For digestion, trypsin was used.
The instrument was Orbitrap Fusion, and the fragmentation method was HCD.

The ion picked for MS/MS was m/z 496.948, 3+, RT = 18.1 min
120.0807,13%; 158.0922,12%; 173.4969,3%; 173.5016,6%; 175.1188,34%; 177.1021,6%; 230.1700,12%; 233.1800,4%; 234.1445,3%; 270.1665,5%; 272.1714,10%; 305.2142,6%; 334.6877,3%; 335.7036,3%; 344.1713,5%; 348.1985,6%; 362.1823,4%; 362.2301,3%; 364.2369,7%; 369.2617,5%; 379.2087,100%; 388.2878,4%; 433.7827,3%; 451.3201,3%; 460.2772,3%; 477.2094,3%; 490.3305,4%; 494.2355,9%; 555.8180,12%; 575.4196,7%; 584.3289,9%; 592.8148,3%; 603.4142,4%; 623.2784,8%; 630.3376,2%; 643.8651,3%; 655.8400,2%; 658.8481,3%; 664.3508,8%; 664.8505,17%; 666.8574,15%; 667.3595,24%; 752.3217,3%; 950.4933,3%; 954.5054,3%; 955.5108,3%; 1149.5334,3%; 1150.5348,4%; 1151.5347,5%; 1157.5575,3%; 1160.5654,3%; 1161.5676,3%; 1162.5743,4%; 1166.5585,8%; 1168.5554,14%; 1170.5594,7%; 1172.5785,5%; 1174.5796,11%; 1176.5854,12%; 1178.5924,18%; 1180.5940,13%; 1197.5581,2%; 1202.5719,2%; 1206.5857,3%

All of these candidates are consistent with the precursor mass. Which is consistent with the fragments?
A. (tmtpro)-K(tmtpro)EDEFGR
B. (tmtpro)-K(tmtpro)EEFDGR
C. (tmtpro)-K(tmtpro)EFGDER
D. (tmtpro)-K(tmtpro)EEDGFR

D fits best. For the b and y ions, the match counts are 7 for A, 6 for B, 5 for C and 9 for D.

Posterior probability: 99%
Assignments: 120.0807 is Imm-F | 158.0922 is y(1)-NH3 | 175.1188 is y(1) | 305.2142 is intact tag | 362.1823 is y(3)-NH3 | 369.2617 is b(1) 2+ | 379.2087 is y(3) | 433.7827 is b(2) 2+ | 477.2094 is y(4)-NH3 | 494.2355 is y(4) | 555.8180 is b(4) 2+ | 584.3289 is b(5) 2+ | 623.2784 is y(5) | 752.3217 is y(6)